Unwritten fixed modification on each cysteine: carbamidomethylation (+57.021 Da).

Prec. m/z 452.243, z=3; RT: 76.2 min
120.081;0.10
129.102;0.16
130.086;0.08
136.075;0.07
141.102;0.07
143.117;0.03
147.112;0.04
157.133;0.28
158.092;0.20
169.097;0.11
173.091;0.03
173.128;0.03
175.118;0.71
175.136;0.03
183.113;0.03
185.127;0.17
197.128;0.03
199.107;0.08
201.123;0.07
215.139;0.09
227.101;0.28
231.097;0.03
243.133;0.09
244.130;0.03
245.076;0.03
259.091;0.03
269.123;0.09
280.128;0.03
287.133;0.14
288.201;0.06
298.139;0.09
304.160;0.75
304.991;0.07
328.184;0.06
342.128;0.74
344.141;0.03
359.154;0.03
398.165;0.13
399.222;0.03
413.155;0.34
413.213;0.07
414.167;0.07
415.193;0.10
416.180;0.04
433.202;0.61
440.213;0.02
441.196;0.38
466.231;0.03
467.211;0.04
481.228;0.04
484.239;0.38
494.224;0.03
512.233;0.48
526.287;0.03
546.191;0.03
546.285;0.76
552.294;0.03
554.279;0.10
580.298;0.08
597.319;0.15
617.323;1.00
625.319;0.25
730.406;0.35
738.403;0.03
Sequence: APEDVILALEER (prob. 0.99)
Calculated mass: 1353.7140 Da; Share of listed intensity explained: 82%; Bond coverage: 9 of 11; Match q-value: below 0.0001; Organism: Mus musculus
Explained peaks:
m/z 141.102: a2
m/z 157.133: LA-CO internal
m/z 158.092: y1-NH3
m/z 169.097: b2
m/z 175.118: y1
m/z 185.127: LA internal
m/z 199.107: PE-CO internal
m/z 215.139: LE-CO internal
m/z 227.101: PE internal
m/z 231.097: EE-CO internal
m/z 243.133: LE internal
m/z 245.076: ED internal
m/z 259.091: EE internal
m/z 280.128: b3-H2O
m/z 287.133: y2-NH3
m/z 298.139: b3
m/z 304.160: y2
m/z 328.184: DVI internal
m/z 342.128: PED internal
m/z 344.141: EDV internal
m/z 415.193: y3-H2O
m/z 416.180: y3-NH3
m/z 433.202: y3
m/z 441.196: PEDV internal
m/z 484.239: a5
m/z 494.224: b5-H2O
m/z 512.233: b5
m/z 546.285: y4
m/z 554.279: PEDVI internal
m/z 597.319: a6
m/z 617.323: y5
m/z 625.319: b6
m/z 730.406: y6
m/z 738.403: b7

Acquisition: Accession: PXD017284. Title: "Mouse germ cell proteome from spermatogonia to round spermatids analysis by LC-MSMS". Species: Mus musculus. Conditions of this sample: material: male germ cells; fraction: fraction 1. Cleavage enzyme: trypsin. These are HCD spectra acquired on Q Exactive HF.